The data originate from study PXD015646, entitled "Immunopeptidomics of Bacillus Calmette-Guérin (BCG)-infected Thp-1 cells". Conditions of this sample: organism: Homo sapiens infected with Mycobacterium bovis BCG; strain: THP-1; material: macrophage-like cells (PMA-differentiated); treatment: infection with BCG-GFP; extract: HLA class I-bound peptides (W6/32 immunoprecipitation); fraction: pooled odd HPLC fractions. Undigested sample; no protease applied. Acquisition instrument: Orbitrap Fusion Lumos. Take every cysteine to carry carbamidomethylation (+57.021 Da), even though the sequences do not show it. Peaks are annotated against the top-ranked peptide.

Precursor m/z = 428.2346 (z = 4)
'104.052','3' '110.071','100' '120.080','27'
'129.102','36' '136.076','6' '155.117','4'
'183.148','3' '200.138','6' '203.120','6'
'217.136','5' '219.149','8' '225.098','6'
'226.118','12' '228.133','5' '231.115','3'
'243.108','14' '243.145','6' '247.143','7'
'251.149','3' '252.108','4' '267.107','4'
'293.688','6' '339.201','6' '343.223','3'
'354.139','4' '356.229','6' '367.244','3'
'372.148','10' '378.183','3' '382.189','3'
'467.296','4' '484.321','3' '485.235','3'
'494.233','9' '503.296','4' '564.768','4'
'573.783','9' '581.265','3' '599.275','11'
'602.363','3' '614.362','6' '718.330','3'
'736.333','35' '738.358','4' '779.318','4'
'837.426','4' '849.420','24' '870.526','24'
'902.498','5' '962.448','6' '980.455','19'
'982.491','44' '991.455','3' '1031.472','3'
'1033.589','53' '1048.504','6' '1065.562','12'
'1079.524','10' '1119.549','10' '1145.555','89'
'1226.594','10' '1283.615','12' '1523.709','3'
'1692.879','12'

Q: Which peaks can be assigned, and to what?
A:
* 243.108 = y2
* 372.148 = y3
* 485.235 = y4
* 599.275 = y5
* 736.333 = y6
* 849.420 = y7
* 980.455 = y8
* 1079.524 = y9
* 1226.594 = y10
* 243.145 = b2
* 356.229 = b3
* 484.321 = b4
* 225.098 = y2-H2O
* 354.139 = y3-H2O
* 581.265 = y5-H2O
* 718.330 = y6-H2O
* 962.448 = y8-H2O
* 226.118 = b2-NH3
* 339.201 = b3-NH3
* 467.296 = b4-NH3
* 614.362 = b5-NH3
* 200.138 = NL-CO internal
* 203.120 = VM-CO internal
* 219.149 = FV-CO internal
* 228.133 = NL internal
* 231.115 = VM internal
* 247.143 = FV internal
* 251.149 = LH internal
* 252.108 = HN internal
* 267.107 = EH internal
* 378.183 = FVM internal
* 382.189 = MLH internal
* 494.233 = HNLE internal
* 503.296 = NLKF internal
* 104.052 = imm. M
* 110.071 = imm. H
* 120.080 = imm. F

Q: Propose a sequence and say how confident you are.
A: KNLKFVMLHNLEHS
P(correct): 0.99

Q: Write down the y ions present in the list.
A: y2, y3, y4, y5, y6, y7, y8, y9 and y10.

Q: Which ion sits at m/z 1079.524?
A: The ion y9 gives the peak at m/z 1079.524; it corresponds to the last 9 residues (VMLHNLEHS), charge 1+.

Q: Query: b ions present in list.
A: b2, b3 and b4.

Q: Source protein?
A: Cathepsin S (CTSS, P25774, Homo sapiens), residues 54 to 67.